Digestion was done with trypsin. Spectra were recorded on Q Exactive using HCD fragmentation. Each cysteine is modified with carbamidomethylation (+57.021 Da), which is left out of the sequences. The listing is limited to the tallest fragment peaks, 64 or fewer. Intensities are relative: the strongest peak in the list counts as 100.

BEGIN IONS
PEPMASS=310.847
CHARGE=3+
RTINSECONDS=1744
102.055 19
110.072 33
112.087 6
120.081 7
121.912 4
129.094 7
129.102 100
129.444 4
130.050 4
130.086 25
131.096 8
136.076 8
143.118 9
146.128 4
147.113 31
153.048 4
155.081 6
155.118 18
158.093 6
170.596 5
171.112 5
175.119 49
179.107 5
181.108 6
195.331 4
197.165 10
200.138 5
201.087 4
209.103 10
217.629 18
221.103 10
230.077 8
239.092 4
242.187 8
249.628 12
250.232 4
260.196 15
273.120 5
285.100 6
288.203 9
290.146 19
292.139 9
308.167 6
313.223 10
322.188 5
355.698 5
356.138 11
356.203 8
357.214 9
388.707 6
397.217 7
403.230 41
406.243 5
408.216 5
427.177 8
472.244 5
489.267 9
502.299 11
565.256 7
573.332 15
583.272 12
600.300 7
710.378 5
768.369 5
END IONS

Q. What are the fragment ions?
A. 147.11 [y1], 260.20 [y2], 489.27 [y4], 242.19 [b2], 313.22 [b3], 129.10 [y1-H2O], 130.09 [y1-NH3], 357.21 [y3-NH3], 179.11 [y3-NH3++], 472.24 [y4-NH3], 600.30 [y5-H2O], 102.06 [E immonium]

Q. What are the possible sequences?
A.
1. KIAEDNLK - 98%
Further peaks fit a co-eluting peptide: AM[Oxidation]HAVLDR/3 at m/z 310.16, with 175.12 [y1], 290.15 [y2], 356.14 [b3], 403.23 [y3], 427.18 [b4], 502.30 [y4], 573.33 [y5]